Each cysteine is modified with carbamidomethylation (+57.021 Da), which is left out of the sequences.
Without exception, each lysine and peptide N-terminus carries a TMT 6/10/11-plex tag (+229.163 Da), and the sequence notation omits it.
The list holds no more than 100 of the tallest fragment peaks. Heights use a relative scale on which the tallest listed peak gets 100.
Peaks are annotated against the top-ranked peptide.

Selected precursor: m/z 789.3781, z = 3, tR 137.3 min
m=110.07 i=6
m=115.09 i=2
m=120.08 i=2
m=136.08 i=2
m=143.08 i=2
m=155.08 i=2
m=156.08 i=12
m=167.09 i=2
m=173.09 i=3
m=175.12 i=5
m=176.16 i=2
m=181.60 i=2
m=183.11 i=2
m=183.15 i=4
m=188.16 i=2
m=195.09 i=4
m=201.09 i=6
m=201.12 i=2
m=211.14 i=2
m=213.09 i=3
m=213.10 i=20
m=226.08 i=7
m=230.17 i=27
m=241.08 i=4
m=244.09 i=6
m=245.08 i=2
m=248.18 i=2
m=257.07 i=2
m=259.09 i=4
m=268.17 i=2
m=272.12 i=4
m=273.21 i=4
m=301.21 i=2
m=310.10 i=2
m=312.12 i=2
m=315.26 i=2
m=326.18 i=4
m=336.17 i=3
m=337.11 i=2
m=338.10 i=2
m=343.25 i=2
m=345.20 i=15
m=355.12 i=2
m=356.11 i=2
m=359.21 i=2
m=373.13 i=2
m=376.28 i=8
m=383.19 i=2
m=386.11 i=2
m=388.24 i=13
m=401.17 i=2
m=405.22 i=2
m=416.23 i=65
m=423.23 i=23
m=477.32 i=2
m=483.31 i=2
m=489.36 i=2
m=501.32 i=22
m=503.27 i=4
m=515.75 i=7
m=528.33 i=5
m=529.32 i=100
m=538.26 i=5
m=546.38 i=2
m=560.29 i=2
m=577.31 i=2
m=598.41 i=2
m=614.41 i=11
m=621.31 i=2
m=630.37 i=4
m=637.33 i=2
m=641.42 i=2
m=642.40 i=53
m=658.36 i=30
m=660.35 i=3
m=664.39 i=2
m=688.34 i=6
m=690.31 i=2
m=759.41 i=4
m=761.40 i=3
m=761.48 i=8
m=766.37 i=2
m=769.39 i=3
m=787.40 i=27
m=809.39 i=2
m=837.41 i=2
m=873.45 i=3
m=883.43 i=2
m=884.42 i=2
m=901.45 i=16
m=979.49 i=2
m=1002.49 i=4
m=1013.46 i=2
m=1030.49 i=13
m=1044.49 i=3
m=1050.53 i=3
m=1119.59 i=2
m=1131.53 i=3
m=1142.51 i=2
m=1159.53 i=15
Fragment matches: 156.08 = y1 | 213.10 = y2 | 326.18 = y3 | 423.23 = y4 | 538.26 = y5 | 637.33 = y6 | 766.37 = y7 | 837.41 = y8 | 301.21 = b1 | 416.23 = b2 | 529.32 = b3 | 658.36 = b4 | 787.40 = b5 | 901.45 = b6 | 1030.49 = b7 | 1159.53 = b8 | 195.09 = y2-H2O | 405.22 = y4-H2O | 769.39 = b5-H2O | 883.43 = b6-H2O | 884.42 = b6-NH3 | 1013.46 = b7-NH3 | 1142.51 = b8-NH3 | 273.21 = a1 | 388.24 = a2 | 501.32 = a3 | 630.37 = a4 | 759.41 = a5 | 873.45 = a6 | 1002.49 = a7 | 1131.53 = a8 | 115.09 = int AA-CO | 143.08 = int AA | 173.09 = int AE-CO | 183.15 = int PL-CO | 201.09 = int AE | 211.14 = int PL | 213.09 = int DP | 226.08 = int EN-H2O | 241.08 = int EE-H2O | 244.09 = int EN | 259.09 = int EE | 268.17 = int PLG | 272.12 = int AAE | 355.12 = int EEN-H2O | 373.13 = int EEN | 383.19 = int DPLG | 401.17 = int AEAE | 110.07 = H immonium | 230.17 = tag ion
Top candidate: ADLEENEEVAAEAEVDPLGH, 0.99
Mods: only the fixed ones; Precursor error: +0.0 ppm; Intensity explained: 71%; Bond coverage: 16 of 19; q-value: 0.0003; From protein: Tubulin beta chain (TUBB1, A0A8D0SK42); Order taken from the database: V9-E12

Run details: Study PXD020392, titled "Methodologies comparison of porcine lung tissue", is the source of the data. The sample was taken from Sus scrofa domesticus. The study compares lung proteomes of control pigs and pigs that breathed hydrogen sulfide, using this as a test case for MS2, SPS-MS3 and real-time-search MS3 acquisition of TMT-labelled peptides. All conditions are pooled in one TMT 11-plex, so each run holds a mix of control and H2S samples and differs only in acquisition method. Experimental condition: material: lung tissue; tmt mix: control and hydrogen sulfide inhalation lung samples; fraction: fraction 4. Peptides were generated by digestion with trypsin. Mass spectrometer Orbitrap Fusion Lumos, fragmentation HCD.